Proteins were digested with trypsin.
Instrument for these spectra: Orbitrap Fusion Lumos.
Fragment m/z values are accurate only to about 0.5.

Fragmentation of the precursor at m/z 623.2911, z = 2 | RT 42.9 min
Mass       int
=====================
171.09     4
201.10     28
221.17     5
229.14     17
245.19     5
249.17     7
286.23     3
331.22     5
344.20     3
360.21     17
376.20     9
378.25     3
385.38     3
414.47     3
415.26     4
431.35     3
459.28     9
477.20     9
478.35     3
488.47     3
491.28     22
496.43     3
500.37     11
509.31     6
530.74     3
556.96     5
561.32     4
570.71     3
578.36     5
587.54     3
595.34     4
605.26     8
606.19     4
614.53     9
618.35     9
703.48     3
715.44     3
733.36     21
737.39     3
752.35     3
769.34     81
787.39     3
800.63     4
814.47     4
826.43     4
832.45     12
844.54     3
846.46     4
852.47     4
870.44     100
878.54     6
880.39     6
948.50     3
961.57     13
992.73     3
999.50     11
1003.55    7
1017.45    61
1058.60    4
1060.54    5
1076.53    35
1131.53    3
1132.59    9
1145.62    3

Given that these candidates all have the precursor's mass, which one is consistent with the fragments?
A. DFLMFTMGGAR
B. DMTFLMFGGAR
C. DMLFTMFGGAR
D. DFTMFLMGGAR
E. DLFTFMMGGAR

E. Matched b and y fragment ions: 4 for A, 4 for B, 3 for C, 3 for D and 10 for E.

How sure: high, 99%
Assigned peaks: 360.21 [y4], 491.28 [y5], 769.34 [y7], 385.38 [y7++], 870.44 [y8], 1017.45 [y9], 509.31 [y9++], 229.14 [b2], 376.20 [b3], 477.20 [b4], 286.23 [y3-NH3], 605.26 [y6-NH3], 752.35 [y7-NH3], 852.47 [y8-H2O], 999.50 [y9-H2O], 500.37 [y9-H2O++], 459.28 [b4-H2O], 737.39 [b6-H2O], 201.10 [a2], 614.53 [p-H2O++], 478.35 [b4 13C], 606.19 [y6-NH3 13C]